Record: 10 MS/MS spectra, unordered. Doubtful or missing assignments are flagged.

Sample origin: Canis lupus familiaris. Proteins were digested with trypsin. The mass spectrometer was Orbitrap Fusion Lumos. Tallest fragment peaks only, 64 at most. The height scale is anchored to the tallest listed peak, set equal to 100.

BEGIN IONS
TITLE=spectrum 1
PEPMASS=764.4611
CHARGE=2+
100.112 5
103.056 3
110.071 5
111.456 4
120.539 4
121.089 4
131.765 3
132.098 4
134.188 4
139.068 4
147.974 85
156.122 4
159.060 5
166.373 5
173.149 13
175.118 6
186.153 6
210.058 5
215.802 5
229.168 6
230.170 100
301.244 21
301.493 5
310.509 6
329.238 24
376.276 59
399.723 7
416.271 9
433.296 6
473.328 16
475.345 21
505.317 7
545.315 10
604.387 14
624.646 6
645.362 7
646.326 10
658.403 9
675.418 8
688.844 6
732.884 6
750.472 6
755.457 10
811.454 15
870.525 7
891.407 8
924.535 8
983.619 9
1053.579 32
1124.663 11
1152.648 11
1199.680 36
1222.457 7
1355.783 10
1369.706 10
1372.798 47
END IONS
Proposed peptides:
1. [TMT6plex]-VSELH[Oxidation]LEVK[TMT6plex] (0.90)
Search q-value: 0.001 | Stretches of unproven order: none
Fragment matches: immonium H at 110.07 | whole tag at 230.17 | a1 at 301.24 | b1 at 329.24 | y1 at 376.28 | b2 at 416.27 | y2 at 475.35 | b3 at 545.32 | y3 at 604.39 | b4 at 658.40 | prec-H2O^2 at 755.46 | b5 at 811.45 | y5 at 870.53 | b6 at 924.54 | y6 at 983.62 | b7 at 1053.58 | b8 at 1152.65 | y8 at 1199.68

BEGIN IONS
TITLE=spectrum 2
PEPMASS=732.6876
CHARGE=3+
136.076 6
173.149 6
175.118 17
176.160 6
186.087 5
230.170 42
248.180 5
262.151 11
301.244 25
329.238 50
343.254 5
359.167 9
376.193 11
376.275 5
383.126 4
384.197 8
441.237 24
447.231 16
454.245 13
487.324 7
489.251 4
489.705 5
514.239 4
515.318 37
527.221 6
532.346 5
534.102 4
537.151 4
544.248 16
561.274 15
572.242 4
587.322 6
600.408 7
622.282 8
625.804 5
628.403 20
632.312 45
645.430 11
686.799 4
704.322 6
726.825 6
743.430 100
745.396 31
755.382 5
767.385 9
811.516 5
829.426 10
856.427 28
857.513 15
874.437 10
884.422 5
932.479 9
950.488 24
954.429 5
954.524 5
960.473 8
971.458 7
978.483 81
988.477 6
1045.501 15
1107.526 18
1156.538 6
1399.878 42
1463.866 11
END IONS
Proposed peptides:
1. [TMT6plex]-VWLDPNETNEIANANSR with an aluminium ion in place of three protons (+23.958 Da) (unlocalised) (0.90)
Fragment matches: y1 at 175.12 | int. AN at 186.09 | whole tag at 230.17 | y2 at 262.15 | a1 at 301.24 | b1 at 329.24 | y3-NH3 at 359.17 | y3 at 376.19 | y4 at 447.23 | a2 at 487.32 | b2 at 515.32 | y5-NH3 at 544.25 | y5 at 561.27 | a3 at 600.41 | b3 at 628.40 | y6 at 632.31 | y7 at 745.40 | b4 at 767.39 | y8-H2O at 856.43 | y8 at 874.44 | a6 at 950.49 | b6-H2O at 960.47 | y9-NH3 at 971.46 | b6 at 978.48 | y9 at 988.48 | b7 at 1107.53

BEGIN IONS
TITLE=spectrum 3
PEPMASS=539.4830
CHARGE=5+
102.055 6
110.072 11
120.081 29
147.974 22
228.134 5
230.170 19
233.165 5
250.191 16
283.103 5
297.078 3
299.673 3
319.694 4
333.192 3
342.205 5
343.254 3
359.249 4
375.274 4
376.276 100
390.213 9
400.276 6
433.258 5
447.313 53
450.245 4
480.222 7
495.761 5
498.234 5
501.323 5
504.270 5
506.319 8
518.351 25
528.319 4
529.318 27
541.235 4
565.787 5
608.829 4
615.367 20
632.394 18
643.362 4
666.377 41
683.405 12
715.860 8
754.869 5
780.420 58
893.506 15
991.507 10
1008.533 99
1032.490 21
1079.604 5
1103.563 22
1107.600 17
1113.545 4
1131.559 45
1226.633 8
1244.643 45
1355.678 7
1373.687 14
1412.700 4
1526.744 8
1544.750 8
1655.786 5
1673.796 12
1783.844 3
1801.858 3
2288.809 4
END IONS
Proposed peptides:
1. [TMT6plex]-LGEHNIDVLEGNEQFINAAK[TMT6plex] with an aluminium ion in place of three protons (+23.958 Da); the site is not settled (0.90)
Fragment matches: immonium E at 102.06 | immonium H at 110.07 | immonium F at 120.08 | int. NI at 228.13 | whole tag at 230.17 | b1 at 343.25 | y1-NH3 at 359.25 | y1 at 376.28 | b2 at 400.28 | y2 at 447.31 | int. HNID at 480.22 | b7-H2O^2 at 495.76 | a3 at 501.32 | y3 at 518.35 | b3 at 529.32 | y4-NH3 at 615.37 | y4 at 632.39 | b4 at 666.38 | b11^2 at 715.86 | b5 at 780.42 | b6 at 893.51 | b7-NH3 at 991.51 | b7 at 1008.53 | a8 at 1079.60 | b8 at 1107.60 | b10-H2O at 1355.68 | b10 at 1373.69 | b11-H2O at 1412.70 | b12-H2O at 1526.74 | b12 at 1544.75 | b13-H2O at 1655.79 | b13 at 1673.80 | b14-H2O at 1783.84 | b14 at 1801.86

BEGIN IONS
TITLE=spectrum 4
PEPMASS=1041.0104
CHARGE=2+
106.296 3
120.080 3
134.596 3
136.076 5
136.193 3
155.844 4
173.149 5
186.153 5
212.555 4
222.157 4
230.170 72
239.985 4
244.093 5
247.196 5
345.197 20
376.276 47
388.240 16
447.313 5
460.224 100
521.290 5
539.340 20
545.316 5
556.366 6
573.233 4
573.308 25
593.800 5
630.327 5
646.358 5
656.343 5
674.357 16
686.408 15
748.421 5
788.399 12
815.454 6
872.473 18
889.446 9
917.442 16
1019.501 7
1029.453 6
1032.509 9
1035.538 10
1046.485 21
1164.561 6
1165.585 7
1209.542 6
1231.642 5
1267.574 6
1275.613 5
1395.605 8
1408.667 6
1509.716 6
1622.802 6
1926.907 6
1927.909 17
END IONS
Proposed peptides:
1. [TMT6plex]-DDITNEEYGEFYK[TMT6plex] (0.99)
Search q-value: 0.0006 | Stretches of unproven order: none
Fragment matches: immonium F at 120.08 | immonium Y at 136.08 | whole tag at 230.17 | int. NE at 244.09 | b1 at 345.20 | y1 at 376.28 | b2 at 460.22 | y2 at 539.34 | a3 at 545.32 | b3 at 573.31 | a4 at 646.36 | b4-H2O at 656.34 | b4 at 674.36 | y3 at 686.41 | b5 at 788.40 | y4 at 815.45 | y5 at 872.47 | a6 at 889.45 | b6 at 917.44 | b7-NH3 at 1029.45 | y6 at 1035.54 | b7 at 1046.49 | b8 at 1209.54 | y8-H2O at 1275.61 | b10 at 1395.61

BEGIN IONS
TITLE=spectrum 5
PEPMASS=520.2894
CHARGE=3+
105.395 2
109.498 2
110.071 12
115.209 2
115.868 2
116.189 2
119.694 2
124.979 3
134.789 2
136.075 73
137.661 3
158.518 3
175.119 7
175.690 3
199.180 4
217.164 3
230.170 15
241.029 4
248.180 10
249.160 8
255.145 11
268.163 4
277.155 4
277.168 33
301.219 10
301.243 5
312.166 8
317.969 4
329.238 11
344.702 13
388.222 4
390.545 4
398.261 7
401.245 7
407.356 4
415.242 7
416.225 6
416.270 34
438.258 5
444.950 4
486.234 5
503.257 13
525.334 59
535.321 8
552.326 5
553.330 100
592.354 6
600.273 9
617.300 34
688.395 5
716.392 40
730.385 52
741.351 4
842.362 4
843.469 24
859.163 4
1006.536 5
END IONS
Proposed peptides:
1. [TMT6plex]-VSHYIINSSGPR (0.99)
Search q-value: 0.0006 | Stretches of unproven order: S9-P11
Fragment matches: immonium H at 110.07 | immonium Y at 136.08 | y1 at 175.12 | whole tag at 230.17 | int. YI-CO at 249.16 | y2-NH3 at 255.15 | b3-H2O^2 at 268.16 | int. YI at 277.16 | b3^2 at 277.17 | a1 at 301.24 | y3-NH3 at 312.17 | b1 at 329.24 | b2-H2O at 398.26 | b5^2 at 415.24 | y4 at 416.23 | b2 at 416.27 | y5-NH3 at 486.23 | y5 at 503.26 | a3 at 525.33 | b3-H2O at 535.32 | b3 at 553.33 | y6-NH3 at 600.27 | y6 at 617.30 | a4 at 688.40 | b4 at 716.39 | y7 at 730.39 | y8 at 843.47 | y9 at 1006.54

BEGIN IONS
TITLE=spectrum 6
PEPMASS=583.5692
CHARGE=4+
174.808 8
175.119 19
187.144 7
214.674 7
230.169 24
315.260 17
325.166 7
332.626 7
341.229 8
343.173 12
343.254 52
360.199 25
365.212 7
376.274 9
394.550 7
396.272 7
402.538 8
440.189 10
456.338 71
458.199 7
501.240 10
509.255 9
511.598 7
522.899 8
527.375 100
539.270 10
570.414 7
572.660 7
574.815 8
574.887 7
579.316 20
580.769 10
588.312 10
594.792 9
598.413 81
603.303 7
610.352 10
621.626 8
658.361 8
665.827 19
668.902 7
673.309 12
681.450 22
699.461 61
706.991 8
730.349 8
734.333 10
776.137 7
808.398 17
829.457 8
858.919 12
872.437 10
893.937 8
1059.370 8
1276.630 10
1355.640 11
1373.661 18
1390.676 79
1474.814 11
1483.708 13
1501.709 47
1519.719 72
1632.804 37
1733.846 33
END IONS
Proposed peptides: no peptide assigned

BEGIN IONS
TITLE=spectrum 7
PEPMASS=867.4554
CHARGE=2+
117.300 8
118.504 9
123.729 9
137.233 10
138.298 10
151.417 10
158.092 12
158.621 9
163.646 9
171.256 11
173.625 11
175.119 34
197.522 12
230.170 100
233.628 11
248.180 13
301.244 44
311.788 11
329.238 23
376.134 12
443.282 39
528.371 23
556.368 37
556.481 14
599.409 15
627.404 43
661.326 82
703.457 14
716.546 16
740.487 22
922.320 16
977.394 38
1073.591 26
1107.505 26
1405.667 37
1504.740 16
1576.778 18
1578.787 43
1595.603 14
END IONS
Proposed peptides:
1. [TMT6plex]-VNLAIW[Dioxidation]DTAGQER (0.90)
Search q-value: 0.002 | Stretches of unproven order: W6-D7, T8-E12
Fragment matches: y1-NH3 at 158.09 | y1 at 175.12 | whole tag at 230.17 | a1 at 301.24 | b1 at 329.24 | b2 at 443.28 | a3 at 528.37 | b3 at 556.37 | a4 at 599.41 | b4 at 627.40 | y6 at 661.33 | b5 at 740.49 | y8-NH3 at 977.39 | b7 at 1073.59 | y9 at 1107.51 | y12 at 1405.67

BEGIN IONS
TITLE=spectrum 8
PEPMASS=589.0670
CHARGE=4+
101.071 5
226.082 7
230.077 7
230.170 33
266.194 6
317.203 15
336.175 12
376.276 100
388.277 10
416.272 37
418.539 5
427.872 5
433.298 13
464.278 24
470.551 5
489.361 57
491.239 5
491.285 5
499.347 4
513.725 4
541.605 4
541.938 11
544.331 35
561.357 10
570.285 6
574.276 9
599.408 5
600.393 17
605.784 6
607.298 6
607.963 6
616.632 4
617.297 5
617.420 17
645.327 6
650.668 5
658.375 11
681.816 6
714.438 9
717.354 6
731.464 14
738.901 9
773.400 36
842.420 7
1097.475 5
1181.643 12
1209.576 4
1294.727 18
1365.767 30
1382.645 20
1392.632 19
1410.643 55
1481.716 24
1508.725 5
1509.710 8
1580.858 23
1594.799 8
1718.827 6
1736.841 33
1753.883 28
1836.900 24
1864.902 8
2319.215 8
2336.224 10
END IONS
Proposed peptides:
1. [TMT6plex]-SVQNDSQAIAEVLNQLK[TMT6plex] + a calcium ion in place of two protons (+37.947 Da) (site open) (0.90)
Fragment matches: immonium Q at 101.07 | int. ND at 230.08 | whole tag at 230.17 | b1 at 317.20 | y1 at 376.28 | a2 at 388.28 | b2 at 416.27 | y2 at 489.36 | b3 at 544.33 | y3-H2O at 599.41 | y3-NH3 at 600.39 | y3 at 617.42 | b4 at 658.38 | y4-NH3 at 714.44 | y4 at 731.46 | y11-NH3^2 at 738.90 | b5 at 773.40 | b6-H2O at 842.42 | y8 at 1181.64 | y9 at 1294.73 | y10 at 1365.77 | a11 at 1382.65 | b11-H2O at 1392.63 | b11 at 1410.64 | a12 at 1481.72 | b12 at 1509.71 | y12 at 1580.86 | b14-H2O at 1718.83 | b14 at 1736.84 | a15 at 1836.90 | b15 at 1864.90

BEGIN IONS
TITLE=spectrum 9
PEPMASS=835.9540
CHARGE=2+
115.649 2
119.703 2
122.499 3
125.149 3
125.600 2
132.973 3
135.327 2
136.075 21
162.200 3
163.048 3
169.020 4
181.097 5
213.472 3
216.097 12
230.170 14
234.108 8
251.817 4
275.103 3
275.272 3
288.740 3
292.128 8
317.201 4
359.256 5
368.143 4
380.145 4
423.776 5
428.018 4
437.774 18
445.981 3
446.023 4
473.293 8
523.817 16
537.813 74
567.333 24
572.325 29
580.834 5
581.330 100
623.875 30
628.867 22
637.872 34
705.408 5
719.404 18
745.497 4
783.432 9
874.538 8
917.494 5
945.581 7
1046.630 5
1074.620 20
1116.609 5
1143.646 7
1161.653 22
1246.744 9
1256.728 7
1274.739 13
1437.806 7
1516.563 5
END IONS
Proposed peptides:
1. [TMT6plex]-SK[TMT6plex]AEAESLYQS (0.99)
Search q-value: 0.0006 | Stretches of unproven order: K2-A3
Fragment matches: immonium Y at 136.08 | y2-H2O at 216.10 | whole tag at 230.17 | y2 at 234.11 | int. YQ at 292.13 | b1 at 317.20 | y3-NH3 at 380.15 | b5^2 at 473.29 | b6^2 at 537.81 | b7-H2O^2 at 572.33 | b7^2 at 581.33 | b8-H2O^2 at 628.87 | b8^2 at 637.87 | b9^2 at 719.40 | b3 at 745.50 | b10^2 at 783.43 | b4 at 874.54 | b5 at 945.58 | a6 at 1046.63 | b6 at 1074.62 | b7-H2O at 1143.65 | b7 at 1161.65 | a8 at 1246.74 | b8-H2O at 1256.73 | b8 at 1274.74 | b9 at 1437.81

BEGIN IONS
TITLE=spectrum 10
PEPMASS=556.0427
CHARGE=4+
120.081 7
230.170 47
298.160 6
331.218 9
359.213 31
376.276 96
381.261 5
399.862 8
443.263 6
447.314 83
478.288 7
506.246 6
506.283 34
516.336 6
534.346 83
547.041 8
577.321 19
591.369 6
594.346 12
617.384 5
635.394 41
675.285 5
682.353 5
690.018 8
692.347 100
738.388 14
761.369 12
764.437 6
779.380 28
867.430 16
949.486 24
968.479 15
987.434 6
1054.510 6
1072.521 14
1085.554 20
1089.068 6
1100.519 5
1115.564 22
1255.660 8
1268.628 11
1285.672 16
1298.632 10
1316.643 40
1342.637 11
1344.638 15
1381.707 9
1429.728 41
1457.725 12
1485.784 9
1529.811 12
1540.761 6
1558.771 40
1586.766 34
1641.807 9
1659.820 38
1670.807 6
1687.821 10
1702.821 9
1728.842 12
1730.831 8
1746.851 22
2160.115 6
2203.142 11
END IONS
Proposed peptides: unknown